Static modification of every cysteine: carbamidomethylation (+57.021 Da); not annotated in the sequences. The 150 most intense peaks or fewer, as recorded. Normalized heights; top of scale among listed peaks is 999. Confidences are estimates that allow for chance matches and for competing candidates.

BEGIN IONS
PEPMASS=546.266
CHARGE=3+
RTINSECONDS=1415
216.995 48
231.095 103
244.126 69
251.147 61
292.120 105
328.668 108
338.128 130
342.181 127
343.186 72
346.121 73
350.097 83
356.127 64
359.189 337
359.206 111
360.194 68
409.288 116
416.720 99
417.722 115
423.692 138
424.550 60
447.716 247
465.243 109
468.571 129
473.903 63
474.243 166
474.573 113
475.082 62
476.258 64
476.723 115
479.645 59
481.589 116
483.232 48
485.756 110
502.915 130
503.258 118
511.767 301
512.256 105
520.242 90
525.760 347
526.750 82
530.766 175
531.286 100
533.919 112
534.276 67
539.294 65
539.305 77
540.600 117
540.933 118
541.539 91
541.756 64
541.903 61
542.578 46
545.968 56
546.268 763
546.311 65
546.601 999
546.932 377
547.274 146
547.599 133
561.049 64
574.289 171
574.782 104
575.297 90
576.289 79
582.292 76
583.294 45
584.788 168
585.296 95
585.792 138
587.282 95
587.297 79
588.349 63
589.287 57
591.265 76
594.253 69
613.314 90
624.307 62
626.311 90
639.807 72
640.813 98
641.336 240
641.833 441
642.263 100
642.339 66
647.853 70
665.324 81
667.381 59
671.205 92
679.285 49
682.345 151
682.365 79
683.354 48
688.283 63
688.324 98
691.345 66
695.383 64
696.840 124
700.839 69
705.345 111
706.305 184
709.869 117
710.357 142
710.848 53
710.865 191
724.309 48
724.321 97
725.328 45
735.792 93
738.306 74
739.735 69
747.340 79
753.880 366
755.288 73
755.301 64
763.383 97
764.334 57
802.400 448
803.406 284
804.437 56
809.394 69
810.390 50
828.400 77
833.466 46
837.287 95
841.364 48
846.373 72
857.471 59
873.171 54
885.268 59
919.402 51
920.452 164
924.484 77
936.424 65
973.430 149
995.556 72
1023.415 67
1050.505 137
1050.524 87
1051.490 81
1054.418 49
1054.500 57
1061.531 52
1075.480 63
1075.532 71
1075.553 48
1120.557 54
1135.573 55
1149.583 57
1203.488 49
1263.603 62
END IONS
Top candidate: MSHLGRPDGVPMPDK [99%]
Monoisotopic mass: 1635.7861 Da
Bond coverage: 9 of 14
Cleavage: one end was not made by the enzyme
Residues the ladder does not order: M1-S2, G5-R6, P7-D8, G9-V10, D14-K15
Matched peaks: y2-H2O = 244.126; b3-H2O = 338.128; y3 = 359.189; y3 isotope = 360.194; b8^2 = 447.716; b10^2 = 525.760; prec-NH3^3 = 540.600; prec-NH3^3 isotope = 540.933; prec^3 = 546.268; prec^3 isotope = 546.601; prec^3 2nd isotope = 546.932; b11^2 = 574.289; y11-NH3^2 = 576.289; y11^2 = 584.788; y5 = 587.282; b12^2 = 639.807; y12^2 = 641.336; b6-NH3 = 665.324; b6 = 682.345; b6 isotope = 683.354; b13^2 = 688.324; y13^2 = 709.869; y8-NH3 = 841.364; b10 = 1050.524

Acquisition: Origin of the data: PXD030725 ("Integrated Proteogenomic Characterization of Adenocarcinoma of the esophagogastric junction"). organism=Homo sapiens. Experimental condition: material: esophagogastric junction tissue. The protease used was trypsin. The data come from autoflex.